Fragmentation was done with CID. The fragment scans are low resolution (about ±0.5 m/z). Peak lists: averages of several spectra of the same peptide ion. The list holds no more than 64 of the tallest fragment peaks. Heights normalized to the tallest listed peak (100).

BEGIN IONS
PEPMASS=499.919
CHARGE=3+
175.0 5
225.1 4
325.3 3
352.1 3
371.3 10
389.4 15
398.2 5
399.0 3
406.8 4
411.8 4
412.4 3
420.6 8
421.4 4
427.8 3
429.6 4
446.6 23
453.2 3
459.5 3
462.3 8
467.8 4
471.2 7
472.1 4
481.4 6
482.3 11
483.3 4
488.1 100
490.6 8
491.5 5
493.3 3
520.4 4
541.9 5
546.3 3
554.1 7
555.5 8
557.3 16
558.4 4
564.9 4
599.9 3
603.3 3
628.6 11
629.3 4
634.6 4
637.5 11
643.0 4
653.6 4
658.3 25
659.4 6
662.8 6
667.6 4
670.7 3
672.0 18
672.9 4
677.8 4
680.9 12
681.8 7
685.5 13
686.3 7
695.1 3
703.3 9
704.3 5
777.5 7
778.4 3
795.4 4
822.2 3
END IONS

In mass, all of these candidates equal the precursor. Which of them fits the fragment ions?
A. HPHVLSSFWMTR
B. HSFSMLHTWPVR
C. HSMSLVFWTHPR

B fits best. The counts of b and y ions that match are 7 for A, 16 for B and 6 for C.

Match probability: 99%
Annotation: y5 658.3, y11-H2O++ 672.0, y4 557.3, y6-H2O++ 389.4, y11++ 680.9, y10++ 637.5, y3 371.3, b6 703.3, b8-H2O++ 462.3, y5 isotope 659.4, b6 isotope 704.3, b2 225.1, y6 795.4, y4 isotope 558.4